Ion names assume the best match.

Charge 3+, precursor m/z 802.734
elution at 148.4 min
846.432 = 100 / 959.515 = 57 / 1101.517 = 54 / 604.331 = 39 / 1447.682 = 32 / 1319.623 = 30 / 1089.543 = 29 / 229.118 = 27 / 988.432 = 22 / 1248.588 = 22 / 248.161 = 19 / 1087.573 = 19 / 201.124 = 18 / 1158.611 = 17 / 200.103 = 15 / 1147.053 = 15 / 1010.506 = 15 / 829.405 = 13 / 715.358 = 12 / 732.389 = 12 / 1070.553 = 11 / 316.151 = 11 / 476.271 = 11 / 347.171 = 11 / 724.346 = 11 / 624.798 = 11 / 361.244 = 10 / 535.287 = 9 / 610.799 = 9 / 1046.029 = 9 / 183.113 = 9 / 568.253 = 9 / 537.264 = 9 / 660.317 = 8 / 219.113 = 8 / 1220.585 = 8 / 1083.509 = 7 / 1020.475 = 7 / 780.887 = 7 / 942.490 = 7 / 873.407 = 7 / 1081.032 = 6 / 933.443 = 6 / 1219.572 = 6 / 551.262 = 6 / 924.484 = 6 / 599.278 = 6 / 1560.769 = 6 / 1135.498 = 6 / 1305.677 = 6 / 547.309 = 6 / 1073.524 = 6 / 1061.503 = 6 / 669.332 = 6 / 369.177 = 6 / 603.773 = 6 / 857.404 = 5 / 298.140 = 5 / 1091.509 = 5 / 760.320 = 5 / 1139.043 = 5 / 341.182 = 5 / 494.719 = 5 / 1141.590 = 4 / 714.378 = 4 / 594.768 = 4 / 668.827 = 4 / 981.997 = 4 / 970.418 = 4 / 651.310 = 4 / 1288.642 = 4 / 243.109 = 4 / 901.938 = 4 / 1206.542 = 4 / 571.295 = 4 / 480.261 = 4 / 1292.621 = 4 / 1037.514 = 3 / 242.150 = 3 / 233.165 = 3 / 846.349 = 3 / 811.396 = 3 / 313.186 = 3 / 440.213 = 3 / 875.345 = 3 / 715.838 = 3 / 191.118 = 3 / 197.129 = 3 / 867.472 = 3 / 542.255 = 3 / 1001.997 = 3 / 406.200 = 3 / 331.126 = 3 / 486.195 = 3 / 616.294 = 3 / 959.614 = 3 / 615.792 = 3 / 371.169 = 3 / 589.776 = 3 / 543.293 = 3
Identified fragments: 191.118 (int. FA-CO), 200.103 (int. AQ), 201.124 (a(2)), 219.113 (int. FA), 229.118 (b(2)), 242.150 (int. QI), 243.109 (int. NQ), 248.161 (y(2)), 298.140 (b(3)-H2O), 313.186 (int. AQI), 316.151 (b(3)), 331.126 (int. DSAG), 347.171 (int. FAQ), 361.244 (y(3)), 369.177 (b(4)-H2O), 371.169 (int. NQGA), 476.271 (y(4)), 480.261 (y(9) 2+), 494.719 (b(10) 2+), 535.287 (y(10)-H2O 2+), 542.255 (b(11)-H2O 2+), 547.309 (y(5)), 551.262 (b(11) 2+), 571.295 (y(11)-NH3 2+), 604.331 (y(6)), 615.792 (b(12)-H2O 2+), 616.294 (b(12)-H2O 2+ isotope), 624.798 (b(12) 2+), 651.310 (b(13)-H2O 2+), 660.317 (b(13) 2+), 714.378 (y(7)-H2O), 715.358 (y(7)-NH3), 715.838 (b(14)-NH3 2+), 724.346 (b(14) 2+), 732.389 (y(7)), 780.887 (b(15) 2+), 829.405 (y(8)-NH3), 846.432 (y(8)), 901.938 (b(17) 2+), 924.484 (y(17) 2+), 942.490 (y(9)-NH3), 959.515 (y(9)), 970.418 (b(10)-H2O), 981.997 (y(18) 2+), 988.432 (b(10)), 1001.997 (y(19)-NH3 2+), 1010.506 (y(19) 2+), 1037.514 (y(20)-NH3 2+), 1046.029 (y(20) 2+), 1070.553 (y(10)-NH3), 1073.524 (a(11)), 1081.032 (y(21)-NH3 2+), 1083.509 (b(11)-H2O), 1087.573 (y(10)), 1089.543 (y(21) 2+), 1101.517 (b(11)), 1141.590 (y(11)-NH3), 1147.053 (y(22) 2+), 1158.611 (y(11)), 1220.585 (a(12)), 1248.588 (b(12)), 1288.642 (y(12)-NH3), 1305.677 (y(12)), 1319.623 (b(13)), 1447.682 (b(14)), 1560.769 (b(15))
Candidate sequences:
1. LDSAGDDRSALFAQINQGADITK - 0.99
Modifications: none
Chemical formula: C101H164N30O38
Share of listed intensity explained: 83%
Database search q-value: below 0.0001
Organism: Drosophila melanogaster

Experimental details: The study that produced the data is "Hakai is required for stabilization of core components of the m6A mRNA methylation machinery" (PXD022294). The sample was taken from Drosophila melanogaster. Sample conditions: strain: S2R+; material: cells; genotype: control knockdown (lacZ dsRNA). The enzyme used for digestion was trypsin. How were the spectra acquired? On Q Exactive Plus, using HCD.